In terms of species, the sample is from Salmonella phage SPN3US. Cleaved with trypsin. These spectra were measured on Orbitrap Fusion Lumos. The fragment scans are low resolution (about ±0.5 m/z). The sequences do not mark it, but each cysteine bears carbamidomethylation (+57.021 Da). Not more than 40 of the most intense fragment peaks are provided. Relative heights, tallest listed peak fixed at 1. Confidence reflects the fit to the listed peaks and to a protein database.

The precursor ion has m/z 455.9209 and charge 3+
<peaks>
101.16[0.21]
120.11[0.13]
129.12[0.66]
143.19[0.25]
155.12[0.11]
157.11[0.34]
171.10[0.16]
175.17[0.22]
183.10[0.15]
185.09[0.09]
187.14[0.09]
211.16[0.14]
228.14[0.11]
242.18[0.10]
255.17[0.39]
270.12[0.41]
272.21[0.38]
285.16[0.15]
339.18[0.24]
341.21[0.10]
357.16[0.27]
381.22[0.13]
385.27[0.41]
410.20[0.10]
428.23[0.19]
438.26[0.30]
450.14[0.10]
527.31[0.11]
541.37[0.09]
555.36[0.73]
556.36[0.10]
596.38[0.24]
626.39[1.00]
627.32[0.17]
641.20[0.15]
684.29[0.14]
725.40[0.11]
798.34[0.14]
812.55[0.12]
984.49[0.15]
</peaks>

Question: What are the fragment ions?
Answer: 626.39 y(6); 555.36 y(5); 129.12 a(2); 385.27 y(3); 255.17 y(2)-NH3; 272.21 y(2); 157.11 b(2); 438.26 y(4)-H2O; 596.38 b(13)²⁺ or y(12)-H2O²⁺; 175.17 y(1); 627.32 y(6) isotope; 984.49 y(10); 285.16 b(3); 641.20 b(7); 812.55 y(8); 725.40 y(7); 556.36 y(5) isotope; 450.14 precursor-H2O³⁺; 541.37 y(11)²⁺

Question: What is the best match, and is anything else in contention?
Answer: GVQPGDSVAVALPR, confident, 99%

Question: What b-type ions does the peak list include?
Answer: b2, b3 and b7.

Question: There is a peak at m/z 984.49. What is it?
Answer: It is y(10) at m/z 984.49: the last 10 residues (GDSVAVALPR), charge 1+.